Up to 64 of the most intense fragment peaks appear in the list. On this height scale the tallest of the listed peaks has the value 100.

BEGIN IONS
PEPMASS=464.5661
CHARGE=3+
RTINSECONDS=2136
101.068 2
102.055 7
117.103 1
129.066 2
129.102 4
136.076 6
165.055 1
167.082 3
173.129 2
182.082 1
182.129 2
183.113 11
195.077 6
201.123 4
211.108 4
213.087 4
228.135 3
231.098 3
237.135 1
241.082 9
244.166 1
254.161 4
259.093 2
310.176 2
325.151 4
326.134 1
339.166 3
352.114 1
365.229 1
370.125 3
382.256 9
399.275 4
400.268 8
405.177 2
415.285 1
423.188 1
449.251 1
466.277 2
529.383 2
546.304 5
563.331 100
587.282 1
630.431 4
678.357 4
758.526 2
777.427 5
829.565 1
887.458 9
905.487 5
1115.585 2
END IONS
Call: EEEVQVDPRKY
Probability: 0.99
Precursor mass error: +2.6 ppm
Explained intensity: 66%
Cleavages seen: 8 of 10
Taxon: Homo sapiens
Measured neutral mass: 1390.676 Da
Residues the ladder does not order: E3-V4
Matched peaks:
a1	102.055
imm. Y	136.076
y1	182.082
internal-DP	213.087
internal-VQ	228.135
a2	231.098
b2-H2O	241.082
internal-PR	254.161
b2	259.093
y2	310.176
b3-H2O	370.125
internal-PRK	382.256
y3-NH3	449.251
y3	466.277
y4-NH3	546.304
y4	563.331
y5	678.357
y6	777.427
y7	905.487
y9-H2O	1115.585

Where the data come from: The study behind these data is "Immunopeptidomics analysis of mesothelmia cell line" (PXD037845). Taxon: Homo sapiens. Protease: none. The peptides were measured on Orbitrap Fusion.